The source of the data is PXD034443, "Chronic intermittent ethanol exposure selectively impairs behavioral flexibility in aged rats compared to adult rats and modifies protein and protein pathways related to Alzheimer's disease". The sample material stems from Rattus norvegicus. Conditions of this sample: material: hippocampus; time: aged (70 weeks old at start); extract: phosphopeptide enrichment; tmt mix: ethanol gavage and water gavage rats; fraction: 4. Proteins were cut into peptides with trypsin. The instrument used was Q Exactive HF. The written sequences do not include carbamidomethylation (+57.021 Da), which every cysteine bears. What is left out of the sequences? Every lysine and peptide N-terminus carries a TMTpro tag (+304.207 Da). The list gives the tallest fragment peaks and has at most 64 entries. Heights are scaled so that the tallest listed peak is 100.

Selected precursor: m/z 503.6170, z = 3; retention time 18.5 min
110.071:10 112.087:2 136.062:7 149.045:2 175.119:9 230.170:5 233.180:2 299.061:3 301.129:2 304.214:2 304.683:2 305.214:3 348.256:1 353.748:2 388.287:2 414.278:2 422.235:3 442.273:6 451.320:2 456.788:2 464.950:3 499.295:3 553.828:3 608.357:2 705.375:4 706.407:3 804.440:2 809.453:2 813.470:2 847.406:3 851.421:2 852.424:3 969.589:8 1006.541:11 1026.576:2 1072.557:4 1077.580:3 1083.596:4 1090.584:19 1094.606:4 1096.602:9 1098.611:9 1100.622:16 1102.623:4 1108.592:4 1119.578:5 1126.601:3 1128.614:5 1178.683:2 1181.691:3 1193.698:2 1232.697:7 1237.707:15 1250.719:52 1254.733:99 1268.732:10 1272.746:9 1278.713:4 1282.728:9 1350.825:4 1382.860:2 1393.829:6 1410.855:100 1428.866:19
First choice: HGHS(ph)VKR
Est. probability: 0.90
PTMs: phosphorylation on S4
Elemental formula: C50[13C]14H108N17[15N]4O18P
Monoisotopic mass: 1507.8270 Da
Matched intensity: 10%
Bonds covered: 5 of 6
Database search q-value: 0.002
Source protein: Caskin-1 (Caskin1, Q8VHK2)
Organism: Rattus norvegicus
Measured neutral mass: 1507.829 Da
Order not shown by the fragments: H3-S4
Labelled peaks: 110.071 imm(H); 112.087 imm(R-NH3); 175.119 y1; 304.214 y2++; 305.214 whole tag; 353.748 y3++; 414.278 a1; 442.273 b1; 456.788 y5-H3PO4++; 499.295 b2; 608.357 a3; 705.375 b4-H3PO4; 804.440 b5-H3PO4; 969.589 y6-H3PO4